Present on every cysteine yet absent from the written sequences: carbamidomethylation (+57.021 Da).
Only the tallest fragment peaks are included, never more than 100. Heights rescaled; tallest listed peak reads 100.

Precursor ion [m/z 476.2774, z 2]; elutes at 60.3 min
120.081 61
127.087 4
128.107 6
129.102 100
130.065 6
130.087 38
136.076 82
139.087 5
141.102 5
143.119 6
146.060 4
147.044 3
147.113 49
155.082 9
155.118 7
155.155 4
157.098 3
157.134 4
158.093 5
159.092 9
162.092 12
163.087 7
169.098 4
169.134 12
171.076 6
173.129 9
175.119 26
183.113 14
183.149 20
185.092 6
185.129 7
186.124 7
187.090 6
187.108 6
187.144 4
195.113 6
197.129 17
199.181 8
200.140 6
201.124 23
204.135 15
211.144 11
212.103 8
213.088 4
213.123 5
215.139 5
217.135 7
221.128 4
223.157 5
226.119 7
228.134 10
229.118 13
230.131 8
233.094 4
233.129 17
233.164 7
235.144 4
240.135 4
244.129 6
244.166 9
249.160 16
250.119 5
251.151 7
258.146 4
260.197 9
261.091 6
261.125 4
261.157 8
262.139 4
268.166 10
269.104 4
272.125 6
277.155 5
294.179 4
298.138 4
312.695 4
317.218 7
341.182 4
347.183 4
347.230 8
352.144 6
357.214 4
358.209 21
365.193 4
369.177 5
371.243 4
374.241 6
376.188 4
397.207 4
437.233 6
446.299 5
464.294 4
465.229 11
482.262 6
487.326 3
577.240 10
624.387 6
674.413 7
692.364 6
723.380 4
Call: (+26.02)-IGMHINLK [strong]
PTMs: an acetaldehyde adduct on the N-terminus; Calculated mass: 950.5372 Da; Mass error: +3.2 ppm; Backbone bonds with an ion: 6 of 7; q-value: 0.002; Protein's organism: Treponema denticola; Neutral mass: 950.540 Da
Assigned peaks: y1 147.113, y2 260.197, y3 374.241, y4 487.326, y4++ 244.166, y5 624.387, y5++ 312.695, b2 197.129, b4 465.229, b6 692.364, y1-H2O 129.102, y1-NH3 130.087, y3-NH3 357.214, a2 169.134, a4 437.233

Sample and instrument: Sample origin: Treponema denticola ATCC 35405. The sample: strain: ATCC 35405. The proteins had been digested by trypsin. Recorded with HCD fragmentation (instrument: Q Exactive).